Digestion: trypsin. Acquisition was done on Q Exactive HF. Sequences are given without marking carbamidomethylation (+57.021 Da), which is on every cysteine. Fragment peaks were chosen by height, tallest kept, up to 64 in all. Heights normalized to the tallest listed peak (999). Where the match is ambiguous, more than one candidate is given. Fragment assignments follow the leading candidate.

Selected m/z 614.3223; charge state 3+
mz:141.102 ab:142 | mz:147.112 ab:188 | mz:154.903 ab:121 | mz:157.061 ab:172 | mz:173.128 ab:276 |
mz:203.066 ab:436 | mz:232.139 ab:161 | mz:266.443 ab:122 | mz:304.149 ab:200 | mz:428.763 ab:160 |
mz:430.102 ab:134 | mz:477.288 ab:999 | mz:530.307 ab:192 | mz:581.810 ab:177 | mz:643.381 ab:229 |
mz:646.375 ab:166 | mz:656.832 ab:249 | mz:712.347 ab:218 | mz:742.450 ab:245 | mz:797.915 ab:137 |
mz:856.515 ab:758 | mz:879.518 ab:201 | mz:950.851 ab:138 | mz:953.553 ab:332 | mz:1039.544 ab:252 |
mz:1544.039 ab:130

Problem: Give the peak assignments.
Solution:
- a2, 173.128
- y2, 232.139
- y4, 530.307
- y5, 643.381
- y10++, 656.832
- y11-NH3++, 712.347
- y6, 742.450
- y7, 879.518
- y8, 1039.544

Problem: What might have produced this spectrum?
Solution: LSSIQCICHVIK[Acetyl]QGR (very strong, 99%)

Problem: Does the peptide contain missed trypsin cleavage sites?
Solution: Missed sites: 0.